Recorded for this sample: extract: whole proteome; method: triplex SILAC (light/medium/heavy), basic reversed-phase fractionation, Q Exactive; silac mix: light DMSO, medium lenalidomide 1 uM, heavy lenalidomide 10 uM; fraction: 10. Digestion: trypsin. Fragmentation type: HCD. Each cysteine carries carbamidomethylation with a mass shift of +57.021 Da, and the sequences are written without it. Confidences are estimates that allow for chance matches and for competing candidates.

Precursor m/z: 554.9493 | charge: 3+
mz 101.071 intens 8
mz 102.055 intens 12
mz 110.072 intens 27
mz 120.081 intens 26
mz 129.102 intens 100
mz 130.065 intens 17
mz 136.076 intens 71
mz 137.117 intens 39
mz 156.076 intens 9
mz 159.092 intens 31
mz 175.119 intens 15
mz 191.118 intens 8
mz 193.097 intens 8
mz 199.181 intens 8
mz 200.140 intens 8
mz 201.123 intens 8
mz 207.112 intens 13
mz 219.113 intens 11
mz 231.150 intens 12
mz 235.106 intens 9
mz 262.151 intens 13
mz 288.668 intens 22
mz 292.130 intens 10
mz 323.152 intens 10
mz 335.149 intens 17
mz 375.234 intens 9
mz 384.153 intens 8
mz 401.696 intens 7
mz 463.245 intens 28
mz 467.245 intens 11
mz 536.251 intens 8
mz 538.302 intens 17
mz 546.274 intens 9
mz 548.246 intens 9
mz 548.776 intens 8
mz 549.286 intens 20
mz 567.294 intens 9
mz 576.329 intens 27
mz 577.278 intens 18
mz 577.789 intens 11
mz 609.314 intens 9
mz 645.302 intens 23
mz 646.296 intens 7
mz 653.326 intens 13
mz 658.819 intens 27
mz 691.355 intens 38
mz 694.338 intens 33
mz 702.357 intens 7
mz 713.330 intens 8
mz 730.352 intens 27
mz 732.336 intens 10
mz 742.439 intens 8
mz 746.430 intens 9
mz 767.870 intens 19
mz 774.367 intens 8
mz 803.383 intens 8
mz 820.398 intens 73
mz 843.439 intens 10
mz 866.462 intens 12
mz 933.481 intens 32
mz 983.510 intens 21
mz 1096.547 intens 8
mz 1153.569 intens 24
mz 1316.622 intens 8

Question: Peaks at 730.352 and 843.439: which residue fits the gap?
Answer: Subtraction gives 113.087, which matches the residue mass of leucine or isoleucine (L/I) (113.084).

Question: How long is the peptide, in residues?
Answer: Number of residues: 13.

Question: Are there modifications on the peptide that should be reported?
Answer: No, nothing to report.

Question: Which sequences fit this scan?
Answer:
1. KFAYGYIEDLKCR	very strong

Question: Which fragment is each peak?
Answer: 102.055 immonium E, 120.081 immonium F, 136.076 immonium Y, 175.119 y1, 191.118 int. FA-CO, 207.112 int. AY-CO, 219.113 int. FA, 235.106 int. AY, 288.668 y4++, 292.130 int. AYG, 335.149 y2, 384.153 int. YGY, 401.696 y6-H2O++, 463.245 y3, 467.245 y7++, 548.776 y8++, 549.286 b5-H2O, 567.294 b5, 576.329 y4, 658.819 y10++, 691.355 y5, 694.338 y11++, 702.357 a6, 713.330 b6-NH3, 730.352 b6, 767.870 y12++, 820.398 y6, 843.439 b7, 933.481 y7, 1096.547 y8, 1153.569 y9, 1316.622 y10

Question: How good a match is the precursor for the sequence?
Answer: Theoretical m/z 554.9485; mass error +1.5 ppm.